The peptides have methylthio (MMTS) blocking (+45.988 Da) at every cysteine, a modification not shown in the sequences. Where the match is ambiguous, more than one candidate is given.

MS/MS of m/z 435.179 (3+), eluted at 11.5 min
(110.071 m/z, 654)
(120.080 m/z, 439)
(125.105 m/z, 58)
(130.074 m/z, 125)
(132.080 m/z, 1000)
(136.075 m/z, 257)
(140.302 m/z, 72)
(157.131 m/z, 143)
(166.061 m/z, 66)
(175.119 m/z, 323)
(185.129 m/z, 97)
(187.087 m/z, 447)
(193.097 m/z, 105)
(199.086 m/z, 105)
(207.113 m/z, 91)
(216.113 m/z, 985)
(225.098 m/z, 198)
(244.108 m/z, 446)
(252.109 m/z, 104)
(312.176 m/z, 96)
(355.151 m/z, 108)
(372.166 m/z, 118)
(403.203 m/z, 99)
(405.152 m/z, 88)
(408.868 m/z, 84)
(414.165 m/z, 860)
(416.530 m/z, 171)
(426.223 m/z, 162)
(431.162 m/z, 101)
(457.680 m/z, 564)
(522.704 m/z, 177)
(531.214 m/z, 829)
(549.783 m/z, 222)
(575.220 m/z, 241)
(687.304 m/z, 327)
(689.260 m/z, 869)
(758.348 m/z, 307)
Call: GWFSHNCNHR [secure, 99%]
Mods: only the fixed ones; Chemical formula: C55H74N20O14S2; Calculated monoisotopic mass: 1302.5135 Da; Explained intensity: 40%; Source protein: Scavenger receptor cysteine-rich domain-containing protein DMBT1 (DMBT1, Q9UGM3); Observed mass: 1302.515 Da; Order not fixed by the main ion series: G1-W2, F3-H5
Assignments: 175.119 y1 | 312.176 y2 | 426.223 y3 | 575.220 y4 | 689.260 y5 | 244.108 b2 | 405.152 y6-NH3++ | 216.113 a2 | 372.166 int. FSH | 110.071 imm(H) | 120.080 imm(F)

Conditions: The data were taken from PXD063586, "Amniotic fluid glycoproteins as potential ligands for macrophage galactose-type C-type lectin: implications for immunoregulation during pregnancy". Source organism: Homo sapiens. Enzymatic digestion was performed using trypsin. Measured on Orbitrap Exploris 480.